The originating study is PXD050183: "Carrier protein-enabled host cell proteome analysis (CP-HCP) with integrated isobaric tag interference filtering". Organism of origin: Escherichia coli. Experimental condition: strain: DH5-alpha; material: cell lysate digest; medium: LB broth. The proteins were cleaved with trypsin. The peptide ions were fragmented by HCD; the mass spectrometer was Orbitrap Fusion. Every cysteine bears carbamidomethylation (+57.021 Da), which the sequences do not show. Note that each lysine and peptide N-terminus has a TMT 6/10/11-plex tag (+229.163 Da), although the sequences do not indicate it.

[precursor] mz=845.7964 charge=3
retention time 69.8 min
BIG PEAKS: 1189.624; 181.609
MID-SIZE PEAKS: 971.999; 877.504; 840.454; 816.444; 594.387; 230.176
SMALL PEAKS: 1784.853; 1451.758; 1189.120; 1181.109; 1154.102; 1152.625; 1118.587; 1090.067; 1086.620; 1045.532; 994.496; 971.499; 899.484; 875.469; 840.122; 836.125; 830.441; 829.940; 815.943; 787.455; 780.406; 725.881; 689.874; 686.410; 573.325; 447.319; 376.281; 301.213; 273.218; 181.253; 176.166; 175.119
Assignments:
m/z 376.281: y1 +K
m/z 447.319: y2 +A
m/z 594.387: y3 +F
m/z 899.484: y6 +PAD[Cation:Na]
m/z 1152.625: y9 +PGV
m/z 725.881: y12²⁺ +PNS
m/z 301.213: b1 +A
m/z 573.325: b5
m/z 686.410: b6 +L
m/z 787.455: b7 +T
m/z 273.218: a1
m/z 840.122: parent-NH3³⁺
m/z 840.454: parent-NH3³⁺ iso1
Plausible peptides:
1) AGSGALTLGQPNSPGVPADFAK and a sodium ion in place of a proton (+21.982 Da), position not fixed by the fragments, weak, 40%